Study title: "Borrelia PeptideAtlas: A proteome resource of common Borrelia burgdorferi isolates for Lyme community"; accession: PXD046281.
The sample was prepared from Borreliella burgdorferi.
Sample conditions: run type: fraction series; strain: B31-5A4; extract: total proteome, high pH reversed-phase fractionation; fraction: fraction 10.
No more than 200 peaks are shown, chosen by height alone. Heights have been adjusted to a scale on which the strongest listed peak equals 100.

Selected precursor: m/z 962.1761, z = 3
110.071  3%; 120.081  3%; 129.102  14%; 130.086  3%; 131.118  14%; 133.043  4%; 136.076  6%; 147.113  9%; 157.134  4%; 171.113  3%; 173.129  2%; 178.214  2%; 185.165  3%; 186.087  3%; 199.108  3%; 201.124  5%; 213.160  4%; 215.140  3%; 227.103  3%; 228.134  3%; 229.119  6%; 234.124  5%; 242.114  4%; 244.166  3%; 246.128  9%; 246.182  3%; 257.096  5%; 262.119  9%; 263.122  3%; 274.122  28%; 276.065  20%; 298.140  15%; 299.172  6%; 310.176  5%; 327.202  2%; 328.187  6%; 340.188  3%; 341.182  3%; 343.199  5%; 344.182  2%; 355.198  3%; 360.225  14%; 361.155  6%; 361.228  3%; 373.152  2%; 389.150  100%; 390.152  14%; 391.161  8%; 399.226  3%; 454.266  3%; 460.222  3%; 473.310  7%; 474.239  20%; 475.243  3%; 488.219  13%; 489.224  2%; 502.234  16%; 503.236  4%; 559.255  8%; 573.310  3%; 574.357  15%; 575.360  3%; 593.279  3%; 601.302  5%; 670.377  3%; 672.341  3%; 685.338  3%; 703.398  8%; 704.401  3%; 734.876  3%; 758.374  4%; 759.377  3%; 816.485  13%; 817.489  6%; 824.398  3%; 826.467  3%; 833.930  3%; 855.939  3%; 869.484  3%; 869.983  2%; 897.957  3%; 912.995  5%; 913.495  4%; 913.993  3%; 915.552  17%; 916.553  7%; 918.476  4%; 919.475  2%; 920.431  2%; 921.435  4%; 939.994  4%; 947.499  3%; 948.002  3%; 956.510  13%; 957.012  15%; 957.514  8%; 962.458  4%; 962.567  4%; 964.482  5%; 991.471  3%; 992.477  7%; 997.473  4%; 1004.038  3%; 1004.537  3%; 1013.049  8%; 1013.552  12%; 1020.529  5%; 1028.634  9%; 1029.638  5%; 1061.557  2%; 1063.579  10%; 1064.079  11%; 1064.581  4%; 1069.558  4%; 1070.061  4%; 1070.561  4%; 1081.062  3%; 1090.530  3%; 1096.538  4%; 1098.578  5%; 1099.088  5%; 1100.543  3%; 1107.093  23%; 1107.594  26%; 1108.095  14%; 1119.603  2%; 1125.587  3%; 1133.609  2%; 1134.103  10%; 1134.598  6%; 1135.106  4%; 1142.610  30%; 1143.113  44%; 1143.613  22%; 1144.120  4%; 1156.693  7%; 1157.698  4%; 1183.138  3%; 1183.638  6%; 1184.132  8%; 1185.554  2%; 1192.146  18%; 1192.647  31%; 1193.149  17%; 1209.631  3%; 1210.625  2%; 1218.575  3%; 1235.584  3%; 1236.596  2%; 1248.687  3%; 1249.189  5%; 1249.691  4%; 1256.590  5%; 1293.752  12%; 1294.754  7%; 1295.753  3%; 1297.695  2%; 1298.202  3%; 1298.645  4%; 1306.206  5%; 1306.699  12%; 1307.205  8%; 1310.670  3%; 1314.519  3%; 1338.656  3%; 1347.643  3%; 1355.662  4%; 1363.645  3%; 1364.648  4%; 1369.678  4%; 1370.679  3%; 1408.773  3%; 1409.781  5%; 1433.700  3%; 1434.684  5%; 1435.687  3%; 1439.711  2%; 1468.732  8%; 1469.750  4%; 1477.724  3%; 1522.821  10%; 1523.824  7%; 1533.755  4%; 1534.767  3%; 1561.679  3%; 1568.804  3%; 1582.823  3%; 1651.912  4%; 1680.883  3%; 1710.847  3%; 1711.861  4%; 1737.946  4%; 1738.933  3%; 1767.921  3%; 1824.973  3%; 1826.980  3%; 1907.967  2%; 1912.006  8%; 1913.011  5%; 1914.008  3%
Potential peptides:
#1 LC[Carbamidomethyl]DIVASTISSSKNDHQIVLETLNVK | confident
Mods: carbamidomethylation on C2 | Theoretical neutral mass: 2883.5012 Da | Precursor error: +1.8 ppm | Intensity explained: 73% | Observed mass: 2883.506 Da | Order not shown by the fragments: L1-C2, S12-K13
Identified fragments: imm H 110.071, y1-H2O+ 129.102, y1-NH3+ 130.086, imm C(cam) 133.043, y1+ 147.113, internal-VA 171.113, internal-IS-CO 173.129, internal-IV-CO 185.165, internal-IS 201.124, internal-IV 213.160, internal-TI 215.140, internal-LN 228.134, internal-DI 229.119, a2+ 246.128, y2+ 246.182, b2+ 274.122, internal-C[Carbamidomethyl]D 276.065, internal-LNV 327.202, internal-DIV 328.187, y3-NH3+ 343.199, internal-LET 344.182, y3+ 360.225, a3+ 361.155, y3+ iso1 361.228, b3+ 389.150, b3+ iso1 390.152, b3+ iso2 391.161, internal-DIVA 399.226, y4+ 473.310, a4+ 474.239, a4+ iso1 475.243, internal-C[Carbamidomethyl]DIV 488.219, internal-C[Carbamidomethyl]DIV iso1 489.224, b4+ 502.234, b4+ iso1 503.236, a5+ 573.310, y5+ 574.357, y5+ iso1 575.360, b5+ 601.302, b6+ 672.341, y6+ 703.398, y6+ iso1 704.401, y7+ 816.485, y7+ iso1 817.489, y15++ 869.484, y15++ iso1 869.983, y16++ 912.995, y16++ iso1 913.495, y16++ iso2 913.993, y8+ 915.552, y8+ iso1 916.553, b17-NH3++ 920.431, y17-H2O++ 947.499, y17-H2O++ iso1 948.002, y17++ 956.510, y17++ iso1 957.012, y17++ iso2 957.514, y18++ 1013.049, y18++ iso1 1013.552, y9+ 1028.634, y9+ iso1 1029.638, y19++ 1063.579, y19++ iso1 1064.079, y19++ iso2 1064.581, y20-NH3++ 1098.578, y20-NH3++ iso1 1099.088, y20++ 1107.093, y20++ iso1 1107.594, y20++ iso2 1108.095, y21-H2O++ 1133.609, y21-NH3++ 1134.103, y21-NH3++ iso1 1134.598, y21-NH3++ iso2 1135.106, y21++ 1142.610, y21++ iso1 1143.113, y21++ iso2 1143.613, y21++ iso3 1144.120, y10+ 1156.693, y10+ iso1 1157.698, y22-H2O++ 1183.138, y22-NH3++ 1183.638, y22-NH3++ iso1 1184.132, y22++ 1192.146, y22++ iso1 1192.647, y22++ iso2 1193.149, y23++ 1248.687, y23++ iso1 1249.189, y23++ iso2 1249.691, y11+ 1293.752, y11+ iso1 1294.754, y11+ iso2 1295.753, y24-NH3++ 1297.695, y24-NH3++ iso1 1298.202, y24++ 1306.206, y24++ iso1 1306.699, y24++ iso2 1307.205, y12+ 1408.773, y12+ iso1 1409.781, y13+ 1522.821, y13+ iso1 1523.824, y15+ 1737.946, y15+ iso1 1738.933, y16+ 1824.973, y17+ 1912.006, y17+ iso1 1913.011, y17+ iso2 1914.008